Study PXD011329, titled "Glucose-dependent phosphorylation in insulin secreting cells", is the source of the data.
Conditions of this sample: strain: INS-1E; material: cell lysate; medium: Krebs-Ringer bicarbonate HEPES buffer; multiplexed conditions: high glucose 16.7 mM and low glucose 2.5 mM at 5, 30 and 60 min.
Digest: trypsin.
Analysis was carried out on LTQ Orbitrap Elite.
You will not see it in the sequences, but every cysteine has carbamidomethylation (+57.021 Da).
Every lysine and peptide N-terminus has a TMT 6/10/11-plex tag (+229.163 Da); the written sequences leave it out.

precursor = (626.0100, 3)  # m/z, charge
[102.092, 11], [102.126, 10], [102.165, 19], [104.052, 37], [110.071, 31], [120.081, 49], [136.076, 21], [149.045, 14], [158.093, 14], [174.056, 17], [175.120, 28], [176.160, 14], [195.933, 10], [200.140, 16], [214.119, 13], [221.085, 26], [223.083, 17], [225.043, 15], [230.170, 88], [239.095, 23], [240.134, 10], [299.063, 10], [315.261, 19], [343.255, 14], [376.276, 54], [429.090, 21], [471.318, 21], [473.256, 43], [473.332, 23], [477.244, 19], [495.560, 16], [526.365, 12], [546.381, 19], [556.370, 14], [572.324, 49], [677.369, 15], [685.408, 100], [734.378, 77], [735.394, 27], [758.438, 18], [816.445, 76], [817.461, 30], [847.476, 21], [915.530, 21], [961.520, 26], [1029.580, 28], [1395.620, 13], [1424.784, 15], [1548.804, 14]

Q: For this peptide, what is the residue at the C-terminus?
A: Arginine [R].

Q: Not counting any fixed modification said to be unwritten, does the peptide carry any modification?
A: No, none.

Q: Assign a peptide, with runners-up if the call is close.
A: {"NEVLMVNIGSLSTGGR": "99%"}

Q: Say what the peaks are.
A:
104.052 → imm M
158.093 → y1-NH3
175.120 → y1
214.119 → int(VN)
230.170 → whole tag
473.256 → b2
477.244 → y5
572.324 → b3
677.369 → y7
685.408 → b4
734.378 → y8
816.445 → b5
847.476 → y9
915.530 → b6
961.520 → y10
1029.580 → b7

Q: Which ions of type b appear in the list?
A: b2, b3, b4, b5, b6 and b7.

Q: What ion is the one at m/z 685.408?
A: The peak at m/z 685.408 is assigned to b4, which represents the first 4 residues (NEVL), charge 1+.